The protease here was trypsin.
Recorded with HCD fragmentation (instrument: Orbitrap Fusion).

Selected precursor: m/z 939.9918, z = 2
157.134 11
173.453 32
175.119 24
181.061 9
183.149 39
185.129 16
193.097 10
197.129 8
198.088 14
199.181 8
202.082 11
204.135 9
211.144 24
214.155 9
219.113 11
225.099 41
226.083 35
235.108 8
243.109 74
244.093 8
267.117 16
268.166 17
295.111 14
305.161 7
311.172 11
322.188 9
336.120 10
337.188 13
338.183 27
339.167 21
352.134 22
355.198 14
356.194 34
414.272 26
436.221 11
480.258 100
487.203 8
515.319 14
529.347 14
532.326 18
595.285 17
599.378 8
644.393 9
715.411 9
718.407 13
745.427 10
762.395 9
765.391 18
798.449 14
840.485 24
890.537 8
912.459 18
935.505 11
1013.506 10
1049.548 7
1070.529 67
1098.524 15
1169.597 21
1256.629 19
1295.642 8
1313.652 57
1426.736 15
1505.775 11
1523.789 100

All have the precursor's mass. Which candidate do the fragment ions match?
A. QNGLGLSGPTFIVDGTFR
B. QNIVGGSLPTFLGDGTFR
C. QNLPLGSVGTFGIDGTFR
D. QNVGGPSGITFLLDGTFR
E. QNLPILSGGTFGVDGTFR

Which one? C, QNLPLGSVGTFGIDGTFR. Matched b and y ions: 5 for A, 11 for B, 16 for C, 5 for D and 10 for E.

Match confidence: very strong
Peak labels: y(1) (175.12), internal LP-CO (183.15), internal LP (211.14), b(2)-H2O (225.10), b(2)-NH3 (226.08), b(2) (243.11), internal PLG (268.17), y(2)-NH3 (305.16), y(2) (322.19), b(3)-H2O (338.18), b(3)-NH3 (339.17), internal PLGS (355.20), b(3) (356.19), b(4)-NH3 (436.22), y(4) (480.26), y(5) (595.29), y(15) 2+ (762.40), y(7) (765.39), y(8) (912.46), y(9) (1013.51), y(10) (1070.53), y(11) (1169.60), y(12) (1256.63), y(13)-H2O (1295.64), y(13) (1313.65), y(14) (1426.74), y(15)-H2O (1505.78), y(15) (1523.79)